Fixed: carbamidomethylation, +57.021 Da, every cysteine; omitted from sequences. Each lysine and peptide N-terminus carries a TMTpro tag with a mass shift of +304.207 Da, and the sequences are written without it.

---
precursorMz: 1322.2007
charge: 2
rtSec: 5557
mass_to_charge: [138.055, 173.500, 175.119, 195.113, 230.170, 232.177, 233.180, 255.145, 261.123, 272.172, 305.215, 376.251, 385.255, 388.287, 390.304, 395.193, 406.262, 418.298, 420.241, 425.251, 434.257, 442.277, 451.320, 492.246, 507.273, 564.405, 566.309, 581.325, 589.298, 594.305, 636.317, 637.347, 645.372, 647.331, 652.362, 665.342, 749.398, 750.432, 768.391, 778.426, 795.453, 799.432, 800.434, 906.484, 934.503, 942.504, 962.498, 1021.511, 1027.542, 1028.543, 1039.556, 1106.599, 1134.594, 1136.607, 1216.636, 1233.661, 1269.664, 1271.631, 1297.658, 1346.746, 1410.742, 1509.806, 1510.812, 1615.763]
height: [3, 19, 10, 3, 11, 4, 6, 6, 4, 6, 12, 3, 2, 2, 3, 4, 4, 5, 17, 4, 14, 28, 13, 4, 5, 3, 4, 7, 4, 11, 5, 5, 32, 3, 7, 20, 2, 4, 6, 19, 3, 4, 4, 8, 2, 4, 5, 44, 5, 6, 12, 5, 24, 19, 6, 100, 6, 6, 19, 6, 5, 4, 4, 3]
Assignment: DSSALQDLYIPPPPAEPYIPR [99%]
PTMs: only the fixed ones
Elemental formula: C116[13C]7H188N26[15N]2O36
Theoretical neutral mass: 2642.3917 Da
Matched intensity: 70%
From protein: Connector enhancer of kinase suppressor of ras 2 (Cnksr2, Q9Z1T4)
Organism: Rattus norvegicus
Precursor neutral mass: 2642.387 Da
Peak assignments: y1 = 175.119; y2 = 272.172; y3 = 385.255; y5 = 645.372; y8 = 942.504; y9 = 1039.556; y10 = 1136.607; y11 = 1233.661; y12 = 1346.746; y13 = 1509.806; b1 = 420.241; b2 = 507.273; b3 = 594.305; b4 = 665.342; b5 = 778.426; b6 = 906.484; b7 = 1021.511; b8 = 1134.594; b9 = 1297.658; b10 = 1410.742; y2-NH3 = 255.145; y11-NH3 = 1216.636; b4-H2O = 647.331; a3 = 566.309; a4 = 637.347; a5 = 750.432; a8 = 1106.599; a9 = 1269.664; int PP = 195.113; int PY = 261.123; int PPAE = 395.193; int PPPAE = 492.246; int PPPPAE = 589.298; whole tag = 305.215; y13 13C = 1510.812

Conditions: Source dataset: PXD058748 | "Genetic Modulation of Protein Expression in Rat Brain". Taxonomy: Rattus norvegicus. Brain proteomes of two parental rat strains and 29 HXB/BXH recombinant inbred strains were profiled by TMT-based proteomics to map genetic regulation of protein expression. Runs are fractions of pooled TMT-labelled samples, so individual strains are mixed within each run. Whole brain lysed in urea, Lys-C and trypsin digestion, 11-plex or 16-plex TMT labelling, offline basic reversed-phase fractionation, acidic LC-MS/MS on Orbitrap Fusion. Experimental condition: material: whole brain. Digestion was done with trypsin. Spectra were recorded on Orbitrap Fusion using HCD fragmentation.